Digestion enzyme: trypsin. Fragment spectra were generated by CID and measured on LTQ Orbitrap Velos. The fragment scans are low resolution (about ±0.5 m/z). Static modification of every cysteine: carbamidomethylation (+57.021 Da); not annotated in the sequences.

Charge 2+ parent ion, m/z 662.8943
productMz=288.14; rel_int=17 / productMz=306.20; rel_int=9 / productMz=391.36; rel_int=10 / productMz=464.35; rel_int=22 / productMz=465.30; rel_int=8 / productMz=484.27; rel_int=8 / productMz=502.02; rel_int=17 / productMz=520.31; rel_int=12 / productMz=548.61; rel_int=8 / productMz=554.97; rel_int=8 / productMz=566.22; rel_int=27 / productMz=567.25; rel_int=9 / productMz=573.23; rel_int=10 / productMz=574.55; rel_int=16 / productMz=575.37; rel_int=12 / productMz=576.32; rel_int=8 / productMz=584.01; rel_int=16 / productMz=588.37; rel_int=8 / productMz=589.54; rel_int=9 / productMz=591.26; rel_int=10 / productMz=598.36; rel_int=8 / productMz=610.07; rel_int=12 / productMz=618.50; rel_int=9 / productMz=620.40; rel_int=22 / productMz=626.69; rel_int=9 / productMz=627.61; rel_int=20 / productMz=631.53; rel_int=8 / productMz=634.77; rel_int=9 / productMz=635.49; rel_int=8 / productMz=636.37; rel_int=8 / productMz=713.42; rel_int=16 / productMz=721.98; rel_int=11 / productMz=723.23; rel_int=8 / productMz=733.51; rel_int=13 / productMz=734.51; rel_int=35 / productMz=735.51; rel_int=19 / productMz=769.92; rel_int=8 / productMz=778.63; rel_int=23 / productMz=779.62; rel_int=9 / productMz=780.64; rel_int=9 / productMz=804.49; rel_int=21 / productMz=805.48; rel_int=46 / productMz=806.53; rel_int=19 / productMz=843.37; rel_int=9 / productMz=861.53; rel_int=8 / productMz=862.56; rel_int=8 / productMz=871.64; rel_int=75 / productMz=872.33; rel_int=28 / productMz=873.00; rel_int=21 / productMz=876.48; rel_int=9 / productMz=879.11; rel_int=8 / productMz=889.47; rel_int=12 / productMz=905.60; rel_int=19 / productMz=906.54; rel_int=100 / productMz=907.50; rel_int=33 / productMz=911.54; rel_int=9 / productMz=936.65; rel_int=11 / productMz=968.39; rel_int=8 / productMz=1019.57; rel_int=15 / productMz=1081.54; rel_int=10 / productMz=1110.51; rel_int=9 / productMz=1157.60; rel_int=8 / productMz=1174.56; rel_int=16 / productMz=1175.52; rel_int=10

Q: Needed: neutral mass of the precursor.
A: By the relation M = (m/z − 1.00728) × 2, M is 1323.774 Da.

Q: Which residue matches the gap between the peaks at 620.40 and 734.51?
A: Gap of 114.11 observed, consistent with residue mass 114.04 for asparagine (N).

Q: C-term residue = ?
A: Lysine (K)

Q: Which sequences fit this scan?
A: {"ASFITANGVSLLK[+4.0251]": "99%"}

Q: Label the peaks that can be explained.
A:
| m/z | ion |
|---|---|
| 288.14 | b3-H2O |
| 306.20 | b3 |
| 464.35 | y4 |
| 465.30 | y4 13C |
| 520.31 | b5 |
| 573.23 | b6-H2O |
| 584.01 | y11 2+ |
| 591.26 | b6 |
| 620.40 | y6 |
| 734.51 | y7 |
| 735.51 | y7 13C |
| 805.48 | y8 |
| 806.53 | y8 13C |
| 843.37 | b9-H2O |
| 861.53 | b9 |
| 889.47 | y9-NH3 |
| 906.54 | y9 |
| 907.50 | y9 13C |
| 1019.57 | y10 |
| 1157.60 | b12-NH3 |
| 1174.56 | b12 |
| 1175.52 | b12 13C |

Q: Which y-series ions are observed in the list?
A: y4, y6, y7, y8, y9, y10 and y11.

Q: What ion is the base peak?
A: That peak, m/z 906.54, is y9: the last 9 residues (TANGVSLLK), charge 1+.

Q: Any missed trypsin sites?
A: Zero missed sites.

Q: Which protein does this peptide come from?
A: Protein unc-45 homolog A (UNC45A, Q9H3U1), residues 471 to 483.